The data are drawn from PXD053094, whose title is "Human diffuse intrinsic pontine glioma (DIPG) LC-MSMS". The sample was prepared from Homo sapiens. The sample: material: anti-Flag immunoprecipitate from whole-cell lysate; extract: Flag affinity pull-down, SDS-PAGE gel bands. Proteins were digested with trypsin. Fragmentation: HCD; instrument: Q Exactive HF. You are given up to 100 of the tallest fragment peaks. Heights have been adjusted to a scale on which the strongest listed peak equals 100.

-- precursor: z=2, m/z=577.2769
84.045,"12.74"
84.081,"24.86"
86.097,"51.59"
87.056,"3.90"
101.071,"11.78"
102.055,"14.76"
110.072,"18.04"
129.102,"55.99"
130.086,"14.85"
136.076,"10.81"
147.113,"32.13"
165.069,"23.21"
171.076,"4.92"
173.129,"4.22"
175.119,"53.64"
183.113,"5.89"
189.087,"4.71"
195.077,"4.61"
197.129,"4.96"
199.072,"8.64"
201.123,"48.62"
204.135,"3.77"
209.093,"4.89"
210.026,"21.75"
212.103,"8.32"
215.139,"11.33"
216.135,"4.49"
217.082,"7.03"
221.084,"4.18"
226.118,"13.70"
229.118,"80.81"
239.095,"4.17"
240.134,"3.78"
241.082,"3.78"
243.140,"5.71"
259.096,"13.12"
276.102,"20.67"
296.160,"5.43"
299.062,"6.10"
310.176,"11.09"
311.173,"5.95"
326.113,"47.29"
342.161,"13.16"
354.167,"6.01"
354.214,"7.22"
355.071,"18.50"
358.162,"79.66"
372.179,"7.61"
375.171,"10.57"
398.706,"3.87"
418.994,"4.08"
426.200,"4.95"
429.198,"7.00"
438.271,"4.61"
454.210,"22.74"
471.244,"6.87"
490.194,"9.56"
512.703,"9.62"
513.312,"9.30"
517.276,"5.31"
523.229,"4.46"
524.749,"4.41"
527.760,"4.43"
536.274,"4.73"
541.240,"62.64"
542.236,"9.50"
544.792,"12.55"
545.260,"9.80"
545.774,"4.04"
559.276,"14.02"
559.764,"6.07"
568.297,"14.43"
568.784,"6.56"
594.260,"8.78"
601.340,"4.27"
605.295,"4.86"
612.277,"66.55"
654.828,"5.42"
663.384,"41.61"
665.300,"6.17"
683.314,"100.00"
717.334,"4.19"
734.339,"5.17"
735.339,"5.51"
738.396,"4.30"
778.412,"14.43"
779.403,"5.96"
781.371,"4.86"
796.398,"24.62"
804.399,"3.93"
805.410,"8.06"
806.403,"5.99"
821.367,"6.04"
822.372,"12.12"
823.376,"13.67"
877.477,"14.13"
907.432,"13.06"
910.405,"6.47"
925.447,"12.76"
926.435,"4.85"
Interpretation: VEEIAASKC[Trioxidation]R
Estimated probability: 0.90
Other candidates: none close
PTMs: trioxidation on C9 | Formula: C45H80N14O19S | Monoisotopic mass: 1152.5445 Da | Precursor mass error: -4.5 ppm | Intensity explained: 51% | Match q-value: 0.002 | Protein's organism: Homo sapiens | Precursor neutral mass: 1152.539 Da | Residues the ladder does not order: V1-E2
Matched peaks: 84.045 [imm(E-H2O)], 84.081 [imm(K-NH3)], 86.097 [imm(L/I)], 102.055 [imm(E)], 175.119 [y1], 201.123 [a2], 216.135 [SK internal], 229.118 [b2], 326.113 [y2], 342.161 [y6(2+)], 354.167 [EEI-H2O internal], 358.162 [b3], 372.179 [EEI internal], 398.706 [y7(2+)], 454.210 [y3], 471.244 [b4], 523.229 [y4-H2O], 541.240 [y4], 612.277 [y5], 665.300 [y6-H2O], 683.314 [y6], 796.398 [y7], 907.432 [y8-H2O], 925.447 [y8]